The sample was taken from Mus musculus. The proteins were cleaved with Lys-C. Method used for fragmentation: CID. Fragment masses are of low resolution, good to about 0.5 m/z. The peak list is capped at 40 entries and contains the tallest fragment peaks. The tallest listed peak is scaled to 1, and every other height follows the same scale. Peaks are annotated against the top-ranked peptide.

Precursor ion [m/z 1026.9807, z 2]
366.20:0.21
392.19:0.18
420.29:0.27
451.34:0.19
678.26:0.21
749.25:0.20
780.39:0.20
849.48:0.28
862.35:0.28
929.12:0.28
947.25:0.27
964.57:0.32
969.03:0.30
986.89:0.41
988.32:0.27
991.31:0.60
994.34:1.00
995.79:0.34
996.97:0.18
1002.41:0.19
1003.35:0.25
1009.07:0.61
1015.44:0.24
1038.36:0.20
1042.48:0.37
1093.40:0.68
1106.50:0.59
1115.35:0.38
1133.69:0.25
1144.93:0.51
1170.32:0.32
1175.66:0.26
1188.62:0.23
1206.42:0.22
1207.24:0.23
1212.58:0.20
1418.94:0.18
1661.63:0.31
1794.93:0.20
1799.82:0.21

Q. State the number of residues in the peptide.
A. Residue count: 12.

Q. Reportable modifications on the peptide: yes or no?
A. The answer is yes: a TMTpro tag on the N-terminus, phosphorylation on S8 and a TMTpro tag on K12.

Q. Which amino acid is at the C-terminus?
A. K (lysine).

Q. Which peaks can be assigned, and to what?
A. {"y1": 451.34, "y4": 780.39, "y5": 947.25, "b1": 420.29, "b3": 678.26, "b4": 749.25, "b5": 862.35, "b6": 991.31, "b7": 1106.50, "y5-H3PO4": 849.48, "y6-H3PO4": 964.57, "y7-H3PO4": 1093.40, "y8-H3PO4": 1206.42, "b8-H3PO4": 1175.66, "a1": 392.19}

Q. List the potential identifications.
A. (tmtpro)-DEEALEDS(ph)AEEK(tmtpro) (prob. 99%)

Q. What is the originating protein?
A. Caveolae-associated protein 2 (Cavin2, Q63918), residues 211 to 222.

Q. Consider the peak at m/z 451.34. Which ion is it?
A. m/z 451.34 is assigned as y1, that is, the last residue (K), charge 1+.